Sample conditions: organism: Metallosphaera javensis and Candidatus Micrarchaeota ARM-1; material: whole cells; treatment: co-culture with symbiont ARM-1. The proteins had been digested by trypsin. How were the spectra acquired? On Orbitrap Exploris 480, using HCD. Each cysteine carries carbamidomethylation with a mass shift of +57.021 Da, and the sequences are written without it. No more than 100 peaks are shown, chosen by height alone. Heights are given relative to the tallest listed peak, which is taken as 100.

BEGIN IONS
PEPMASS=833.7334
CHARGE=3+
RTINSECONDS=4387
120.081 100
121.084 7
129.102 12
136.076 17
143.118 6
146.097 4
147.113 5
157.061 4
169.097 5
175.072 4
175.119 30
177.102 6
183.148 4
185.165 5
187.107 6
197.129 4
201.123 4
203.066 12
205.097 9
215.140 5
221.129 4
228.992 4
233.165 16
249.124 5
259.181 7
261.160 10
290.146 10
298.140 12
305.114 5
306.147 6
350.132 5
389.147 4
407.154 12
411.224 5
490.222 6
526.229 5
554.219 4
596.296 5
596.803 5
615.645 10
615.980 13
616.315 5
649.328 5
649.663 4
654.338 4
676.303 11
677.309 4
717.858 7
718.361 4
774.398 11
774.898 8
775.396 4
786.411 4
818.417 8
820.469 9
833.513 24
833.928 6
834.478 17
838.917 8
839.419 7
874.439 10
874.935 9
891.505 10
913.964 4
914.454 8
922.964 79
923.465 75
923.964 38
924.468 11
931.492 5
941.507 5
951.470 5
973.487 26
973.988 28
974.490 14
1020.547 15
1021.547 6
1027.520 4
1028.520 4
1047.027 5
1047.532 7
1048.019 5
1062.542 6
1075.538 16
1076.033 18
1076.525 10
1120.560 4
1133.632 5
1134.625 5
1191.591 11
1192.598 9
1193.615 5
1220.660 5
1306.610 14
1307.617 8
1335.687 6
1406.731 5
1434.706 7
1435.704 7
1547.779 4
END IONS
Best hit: SDFGFTPAELKDEMIKWAEER (almost certain)
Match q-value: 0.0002
Stretches of unproven order: S1-D2, K16-E20
Fragment ions:
mz,ion
175.119,y1 +R
818.417,y6
931.492,y7 +I
1062.542,y8 +M
1191.591,y9 +E
596.296,y9++
1306.610,y10 +D
1434.706,y11 +K
717.858,y11++
1547.779,y12 +L
774.398,y12++
838.917,y13++ +E
874.439,y14++ +A
922.964,y15++ +P
973.487,y16++ +T
1047.027,y17++ +F
1075.538,y18++ +G
203.066,b2 +SD
350.132,b3 +F
407.154,b4 +G
554.219,b5 +F
913.964,y15-H2O++
914.454,y15-NH3++
389.147,b4-H2O
175.072,a2
526.229,a5
169.097,internal-PA
177.102,internal-FG-CO
205.097,internal-FG
221.129,internal-FT-CO
249.124,internal-FT
298.140,internal-PAE
306.147,internal-GFT
411.224,internal-PAEL
120.081,Imm-F
121.084,Imm-F isotope
596.803,y9++ isotope
718.361,y11++ isotope
774.898,y12++ isotope
775.396,y12++ 2nd isotope
839.419,y13++ isotope
874.935,y14++ isotope
923.465,y15++ isotope
923.964,y15++ 2nd isotope
924.468,y15++ 3rd isotope
973.988,y16++ isotope
974.490,y16++ 2nd isotope
1047.532,y17++ isotope
1076.033,y18++ isotope
1192.598,y9 isotope
1307.617,y10 isotope
1435.704,y11 isotope